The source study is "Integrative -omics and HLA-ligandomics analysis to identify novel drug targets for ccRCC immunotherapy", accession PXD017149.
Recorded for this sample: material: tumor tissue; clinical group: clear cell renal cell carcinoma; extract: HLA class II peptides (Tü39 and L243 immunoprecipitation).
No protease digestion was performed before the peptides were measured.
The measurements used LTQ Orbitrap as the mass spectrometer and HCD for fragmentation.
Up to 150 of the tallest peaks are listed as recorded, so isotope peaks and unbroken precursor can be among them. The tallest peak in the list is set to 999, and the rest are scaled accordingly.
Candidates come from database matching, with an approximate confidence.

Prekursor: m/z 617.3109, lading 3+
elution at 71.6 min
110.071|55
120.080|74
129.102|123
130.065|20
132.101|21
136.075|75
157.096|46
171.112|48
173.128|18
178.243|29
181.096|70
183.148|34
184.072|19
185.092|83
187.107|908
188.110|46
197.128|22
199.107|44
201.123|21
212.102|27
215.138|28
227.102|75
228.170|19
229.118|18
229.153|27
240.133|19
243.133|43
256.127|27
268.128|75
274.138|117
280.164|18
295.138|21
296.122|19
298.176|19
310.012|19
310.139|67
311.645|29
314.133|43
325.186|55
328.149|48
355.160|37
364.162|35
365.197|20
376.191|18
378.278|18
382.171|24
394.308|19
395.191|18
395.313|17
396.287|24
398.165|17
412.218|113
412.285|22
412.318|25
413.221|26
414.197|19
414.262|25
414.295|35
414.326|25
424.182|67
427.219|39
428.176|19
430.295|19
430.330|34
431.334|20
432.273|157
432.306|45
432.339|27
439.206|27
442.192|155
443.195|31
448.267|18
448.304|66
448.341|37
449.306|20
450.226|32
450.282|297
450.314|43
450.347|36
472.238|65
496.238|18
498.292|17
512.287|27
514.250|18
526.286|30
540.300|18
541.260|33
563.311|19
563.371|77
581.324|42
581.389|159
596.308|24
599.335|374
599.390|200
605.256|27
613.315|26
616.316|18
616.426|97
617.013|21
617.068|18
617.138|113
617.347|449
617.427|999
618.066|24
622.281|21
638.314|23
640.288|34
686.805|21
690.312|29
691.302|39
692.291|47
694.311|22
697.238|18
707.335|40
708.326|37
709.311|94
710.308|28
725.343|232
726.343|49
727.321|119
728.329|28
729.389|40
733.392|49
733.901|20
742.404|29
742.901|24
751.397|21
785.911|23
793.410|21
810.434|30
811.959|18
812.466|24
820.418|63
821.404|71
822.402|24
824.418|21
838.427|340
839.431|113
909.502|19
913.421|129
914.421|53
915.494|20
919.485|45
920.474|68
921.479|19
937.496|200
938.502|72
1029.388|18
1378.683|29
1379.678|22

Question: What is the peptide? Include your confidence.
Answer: SPINPSEIVPETNPTSPA
Confidence: 99%
Not ruled out: none

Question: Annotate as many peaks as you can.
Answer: a2 at 157.10, b2 at 185.09, y2 at 187.11, y2 13C at 188.11, y3-H2O at 256.13, y3 at 274.14, b3-H2O at 280.16, PSE-H2O internal at 296.12, b3 at 298.18, PET-H2O internal at 310.14, PSE internal at 314.13, PIN internal at 325.19, PET internal at 328.15, b4-NH3 at 395.19, b4 at 412.22, b4 13C at 413.22, TNPT internal at 414.20, PSEI internal at 427.22, NPSE internal at 428.18, PETN internal at 442.19, PETN internal 13C at 443.20, y5 at 472.24, PSEIV internal at 526.29, PINPSE internal at 638.31, PETNPT internal at 640.29, b7-H2O at 707.34, b7 at 725.34, b7 13C at 726.34, a8 at 810.43, b8-H2O at 820.42, b8-NH3 at 821.40, b8-NH3 13C at 822.40, b8 at 838.43, b8 13C at 839.43, a9 at 909.50, y9 at 913.42, y9 13C at 914.42, b9-H2O at 919.49, b9-NH3 at 920.47, b9-NH3 13C at 921.48, b9 at 937.50, b9 13C at 938.50, b13 at 1378.68, b13 13C at 1379.68